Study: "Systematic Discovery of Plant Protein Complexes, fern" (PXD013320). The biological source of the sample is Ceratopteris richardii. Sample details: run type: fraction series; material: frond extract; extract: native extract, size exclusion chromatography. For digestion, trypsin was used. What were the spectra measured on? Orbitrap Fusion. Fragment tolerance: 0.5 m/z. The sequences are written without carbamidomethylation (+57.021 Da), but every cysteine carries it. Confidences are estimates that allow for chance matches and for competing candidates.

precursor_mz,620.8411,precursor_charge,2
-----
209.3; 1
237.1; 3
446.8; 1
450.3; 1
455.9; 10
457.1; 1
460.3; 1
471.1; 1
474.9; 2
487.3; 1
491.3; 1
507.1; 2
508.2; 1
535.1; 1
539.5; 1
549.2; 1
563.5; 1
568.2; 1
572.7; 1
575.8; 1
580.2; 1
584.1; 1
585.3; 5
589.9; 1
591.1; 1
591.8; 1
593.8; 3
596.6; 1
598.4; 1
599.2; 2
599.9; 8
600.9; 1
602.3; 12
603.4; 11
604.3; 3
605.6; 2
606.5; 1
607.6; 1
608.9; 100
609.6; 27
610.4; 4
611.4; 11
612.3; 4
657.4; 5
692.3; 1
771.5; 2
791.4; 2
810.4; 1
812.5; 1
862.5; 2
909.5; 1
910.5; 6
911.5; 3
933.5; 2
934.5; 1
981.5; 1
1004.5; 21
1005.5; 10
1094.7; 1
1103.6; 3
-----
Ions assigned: y7 (791.4); y9 +AA (933.5); y10 +A (1004.5); y11 +V (1103.6); b2 +HV (237.1); b9 (910.5); b9 2+ (455.9); b9 isotope (911.5); y9 isotope (934.5); y10 isotope (1005.5)
Top hit: HVAAAVMTEAIK (99%)
Mods: none | Theoretical neutral mass: 1239.6645 Da | Mass error: +2.5 ppm | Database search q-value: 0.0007 | Protein: Malic enzyme (KP509_22G025900, A0A8T2S3G5) | Stretches of unproven order: V6-E9, A10-K12